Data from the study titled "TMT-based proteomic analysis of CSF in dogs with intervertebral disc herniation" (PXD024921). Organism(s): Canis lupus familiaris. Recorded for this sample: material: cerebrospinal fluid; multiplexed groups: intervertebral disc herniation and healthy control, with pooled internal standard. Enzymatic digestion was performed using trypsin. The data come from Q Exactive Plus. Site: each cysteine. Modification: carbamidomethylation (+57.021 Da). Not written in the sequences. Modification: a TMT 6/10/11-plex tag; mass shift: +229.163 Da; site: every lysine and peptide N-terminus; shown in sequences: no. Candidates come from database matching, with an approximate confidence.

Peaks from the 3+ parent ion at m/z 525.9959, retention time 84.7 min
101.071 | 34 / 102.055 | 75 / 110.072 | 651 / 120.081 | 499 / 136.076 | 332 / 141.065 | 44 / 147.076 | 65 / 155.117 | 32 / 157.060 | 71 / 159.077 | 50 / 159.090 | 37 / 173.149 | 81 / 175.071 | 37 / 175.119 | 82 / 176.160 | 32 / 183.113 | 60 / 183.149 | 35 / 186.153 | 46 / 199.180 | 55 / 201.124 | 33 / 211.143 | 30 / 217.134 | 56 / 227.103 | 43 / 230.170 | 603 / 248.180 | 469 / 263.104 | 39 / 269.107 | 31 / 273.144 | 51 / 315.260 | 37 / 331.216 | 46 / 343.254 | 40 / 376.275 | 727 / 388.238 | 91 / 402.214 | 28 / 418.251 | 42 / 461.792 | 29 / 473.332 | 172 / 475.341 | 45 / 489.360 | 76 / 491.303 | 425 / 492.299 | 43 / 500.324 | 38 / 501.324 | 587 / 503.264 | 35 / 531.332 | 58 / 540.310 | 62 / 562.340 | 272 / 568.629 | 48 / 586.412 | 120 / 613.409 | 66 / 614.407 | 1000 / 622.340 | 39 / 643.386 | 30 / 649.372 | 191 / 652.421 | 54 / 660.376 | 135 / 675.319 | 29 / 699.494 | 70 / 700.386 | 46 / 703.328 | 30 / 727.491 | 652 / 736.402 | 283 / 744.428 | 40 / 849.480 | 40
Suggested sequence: TGLLLLSSADK
How sure: confident, 99%
Modifications: only the fixed ones
Chemical formula: C65[13C]8H128N14[15N]2O21
Calculated monoisotopic mass: 1574.9649 Da
Share of listed intensity explained: 60%
Bond coverage: 10 of 10
Protein match: Inter-alpha-trypsin inhibitor heavy chain 4 (ITIH4, A0A8C0M760)
Position in protein: 888-898
Observed mass: 1574.966 Da
Order not fixed by the main ion series: none
Peak annotations: 141.07 [int(SA-H2O)] | 147.08 [int(SS-CO)] | 157.06 [int(SS-H2O)] | 159.08 [int(SA)] | 175.07 [int(SS)] | 183.11 [int(LS-H2O)] | 201.12 [int(LS)] | 230.17 [cleaved tag] | 331.22 [b1] | 376.28 [y1] | 388.24 [b2] | 473.33 [a3] | 491.30 [y2] | 501.32 [b3] | 562.34 [y3] | 586.41 [a4] | 614.41 [b4] | 649.37 [y4] | 699.49 [a5] | 727.49 [b5] | 736.40 [y5] | 849.48 [y6]